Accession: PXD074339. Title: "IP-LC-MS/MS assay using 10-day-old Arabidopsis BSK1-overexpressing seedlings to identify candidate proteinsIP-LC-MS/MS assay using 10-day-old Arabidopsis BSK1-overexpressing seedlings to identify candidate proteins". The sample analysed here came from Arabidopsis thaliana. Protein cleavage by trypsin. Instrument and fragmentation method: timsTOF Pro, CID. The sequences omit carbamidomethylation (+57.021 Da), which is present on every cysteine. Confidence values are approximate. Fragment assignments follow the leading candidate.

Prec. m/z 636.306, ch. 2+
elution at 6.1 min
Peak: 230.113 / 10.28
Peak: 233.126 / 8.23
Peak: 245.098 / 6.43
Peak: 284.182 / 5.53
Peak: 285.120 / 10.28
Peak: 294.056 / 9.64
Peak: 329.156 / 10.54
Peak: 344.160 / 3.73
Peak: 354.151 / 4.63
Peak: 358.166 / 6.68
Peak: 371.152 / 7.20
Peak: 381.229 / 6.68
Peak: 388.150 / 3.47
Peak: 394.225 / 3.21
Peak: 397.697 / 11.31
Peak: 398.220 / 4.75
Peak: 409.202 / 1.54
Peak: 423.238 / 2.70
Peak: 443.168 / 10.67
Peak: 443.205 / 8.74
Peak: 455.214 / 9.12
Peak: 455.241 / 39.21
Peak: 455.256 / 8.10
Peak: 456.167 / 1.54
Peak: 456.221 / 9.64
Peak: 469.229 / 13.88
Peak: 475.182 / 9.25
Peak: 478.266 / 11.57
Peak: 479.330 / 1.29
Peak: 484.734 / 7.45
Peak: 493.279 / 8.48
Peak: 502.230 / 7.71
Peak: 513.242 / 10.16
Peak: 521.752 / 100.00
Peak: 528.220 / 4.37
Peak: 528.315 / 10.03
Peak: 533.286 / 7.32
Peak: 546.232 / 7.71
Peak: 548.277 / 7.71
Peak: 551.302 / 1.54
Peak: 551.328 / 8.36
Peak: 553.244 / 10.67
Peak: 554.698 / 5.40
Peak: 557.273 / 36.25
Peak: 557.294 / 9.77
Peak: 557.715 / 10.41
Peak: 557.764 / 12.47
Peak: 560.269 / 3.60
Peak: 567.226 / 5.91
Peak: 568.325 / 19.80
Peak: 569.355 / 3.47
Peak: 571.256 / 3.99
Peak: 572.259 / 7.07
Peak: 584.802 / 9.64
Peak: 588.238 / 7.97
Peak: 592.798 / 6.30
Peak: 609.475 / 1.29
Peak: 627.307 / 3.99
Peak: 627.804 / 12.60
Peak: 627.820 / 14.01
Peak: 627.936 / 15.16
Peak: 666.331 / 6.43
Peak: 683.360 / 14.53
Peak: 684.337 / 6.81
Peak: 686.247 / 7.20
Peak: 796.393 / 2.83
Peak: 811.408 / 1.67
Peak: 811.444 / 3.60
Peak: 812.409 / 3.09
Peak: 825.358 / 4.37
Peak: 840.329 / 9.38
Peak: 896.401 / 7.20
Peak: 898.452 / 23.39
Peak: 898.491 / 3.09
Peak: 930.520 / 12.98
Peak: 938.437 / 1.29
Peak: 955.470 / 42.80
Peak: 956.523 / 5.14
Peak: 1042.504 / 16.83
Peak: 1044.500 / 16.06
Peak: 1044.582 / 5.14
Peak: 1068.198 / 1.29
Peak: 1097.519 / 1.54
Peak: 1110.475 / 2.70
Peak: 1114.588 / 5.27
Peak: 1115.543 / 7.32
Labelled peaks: b3 = 230.113, internal GSQD = 388.150, y7-17^2+ = 397.697, y3 = 398.220, y4 = 455.241, y9-18^2+ = 469.229, y10-17^2+ = 513.242, y10^2+ = 521.752, y11-18^2+ = 548.277, y5-17 = 551.302, y11^2+ = 557.273, y5 = 568.325, b7-18 = 571.256, y12^2+ = 592.798, prec-18^2+ = 627.307, prec-17^2+ = 627.804, y6-17 = 666.331, y6 = 683.360, y7 = 811.408, y8 = 898.452, y9-17 = 938.437, y9 = 955.470, y10 = 1042.504
Candidate peptides: {"SAASGSQDIGNHK": "secure, 99%"}
Theoretical neutral mass: 1270.5902 Da | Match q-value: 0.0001 | Order not fixed by the main ion series: N11-K13